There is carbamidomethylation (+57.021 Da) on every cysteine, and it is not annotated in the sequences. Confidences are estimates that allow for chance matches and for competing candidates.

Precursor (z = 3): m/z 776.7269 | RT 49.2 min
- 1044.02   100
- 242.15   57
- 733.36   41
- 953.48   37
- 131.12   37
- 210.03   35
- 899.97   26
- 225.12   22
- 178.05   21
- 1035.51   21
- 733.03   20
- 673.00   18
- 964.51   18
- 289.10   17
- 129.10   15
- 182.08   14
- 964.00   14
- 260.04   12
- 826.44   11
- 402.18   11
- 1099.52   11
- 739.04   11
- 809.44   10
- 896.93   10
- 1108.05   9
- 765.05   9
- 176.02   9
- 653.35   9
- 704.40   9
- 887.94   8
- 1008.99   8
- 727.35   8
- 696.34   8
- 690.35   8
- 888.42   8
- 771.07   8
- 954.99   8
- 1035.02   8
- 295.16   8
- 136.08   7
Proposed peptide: IQCQFEDLNKRKDTKEIY (near certain)
Modifications: only the fixed ones | Monoisotopic mass: 2327.1580 Da | Precursor mass error: +0.4 ppm | Share of listed intensity explained: 56% | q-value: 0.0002 | From protein: Guanine nucleotide-binding protein G(i) subunit alpha-1 (GNAI1, P63096) | Species: Homo sapiens | Observed mass: 2327.159 Da | Residues whose order the peaks leave open: E6-D7, L8-D13, T14-E16
Peak annotations: 136.08 = Imm-Y; 182.08 = y1; 225.12 = b2-NH3; 242.15 = b2; 289.10 = int QC; 295.16 = y2; 402.18 = b3; 653.35 = y5; 696.34 = y16+++; 704.40 = y11++; 739.04 = y17+++; 826.44 = y13++; 899.97 = y14++; 954.99 = y15-H2O++; 964.00 = y15++; 964.51 = y15++ iso1; 1008.99 = b16-NH3++; 1035.02 = y16-H2O++; 1035.51 = y16-NH3++; 1044.02 = y16++; 1099.52 = y17-NH3++; 1108.05 = y17++

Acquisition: Source organism: Homo sapiens. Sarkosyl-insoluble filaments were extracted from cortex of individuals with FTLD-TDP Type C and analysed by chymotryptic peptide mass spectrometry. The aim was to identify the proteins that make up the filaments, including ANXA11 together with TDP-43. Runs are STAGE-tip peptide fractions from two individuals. Sample conditions: material: prefrontal cortex, sarkosyl-insoluble filament extract; clinical group: FTLD-TDP type C; extract: sarkosyl-insoluble, chymotrypsin digest; fraction: 3. Protease for the digest: chymotrypsin. Precursors were fragmented using HCD; instrument: Q Exactive Plus.